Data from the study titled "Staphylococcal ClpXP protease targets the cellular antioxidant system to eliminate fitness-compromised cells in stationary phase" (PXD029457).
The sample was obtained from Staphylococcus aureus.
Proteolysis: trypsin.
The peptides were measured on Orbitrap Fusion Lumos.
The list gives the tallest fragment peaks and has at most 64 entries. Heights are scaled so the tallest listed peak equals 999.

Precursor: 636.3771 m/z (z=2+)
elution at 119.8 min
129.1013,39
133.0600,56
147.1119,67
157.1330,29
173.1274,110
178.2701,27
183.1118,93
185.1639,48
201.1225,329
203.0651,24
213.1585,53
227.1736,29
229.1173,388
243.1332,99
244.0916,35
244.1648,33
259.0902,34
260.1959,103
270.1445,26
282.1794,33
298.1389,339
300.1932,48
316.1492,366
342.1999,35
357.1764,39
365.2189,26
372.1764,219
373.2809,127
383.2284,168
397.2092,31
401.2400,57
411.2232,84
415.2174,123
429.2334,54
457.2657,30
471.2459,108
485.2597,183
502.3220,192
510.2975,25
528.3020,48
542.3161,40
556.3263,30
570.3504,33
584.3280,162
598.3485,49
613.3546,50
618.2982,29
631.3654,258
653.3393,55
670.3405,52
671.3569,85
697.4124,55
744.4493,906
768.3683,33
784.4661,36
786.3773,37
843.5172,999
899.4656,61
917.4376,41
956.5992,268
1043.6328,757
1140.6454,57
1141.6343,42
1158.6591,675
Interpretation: IDSLVLEELLK
Confidence: 80%
Not ruled out: IDSIVLEELLK (prob. 20%)
Leucine and isoleucine cannot be told apart here.
Neutral mass: 1270.740 Da
Peaks accounted for, taking the likeliest candidate: 129.1013 -> y(1)-18 | 147.1119 -> y(1) | 185.1639 -> int. LV-28 | 201.1225 -> a(2) | 203.0651 -> int. DS | 213.1585 -> int. LV | 227.1736 -> int. LL | 229.1173 -> b(2) | 243.1332 -> int. LE | 259.0902 -> int. EE | 260.1959 -> y(2) | 282.1794 -> int. SLV-18 | 298.1389 -> b(3)-18 | 300.1932 -> int. SLV | 316.1492 -> b(3) | 342.1999 -> int. VLE | 372.1764 -> int. LEE | 373.2809 -> y(3) | 401.2400 -> a(4) | 411.2232 -> b(4)-18 | 415.2174 -> int. DSLV | 429.2334 -> b(4) | 471.2459 -> int. VLEE | 485.2597 -> int. LEEL | 502.3220 -> y(4) | 528.3020 -> b(5) | 613.3546 -> y(5)-18 | 631.3654 -> y(5) | 744.4493 -> y(6) | 843.5172 -> y(7) | 899.4656 -> b(8) | 956.5992 -> y(8) | 1043.6328 -> y(9) | 1140.6454 -> y(10)-18 | 1141.6343 -> y(10)-17 | 1158.6591 -> y(10)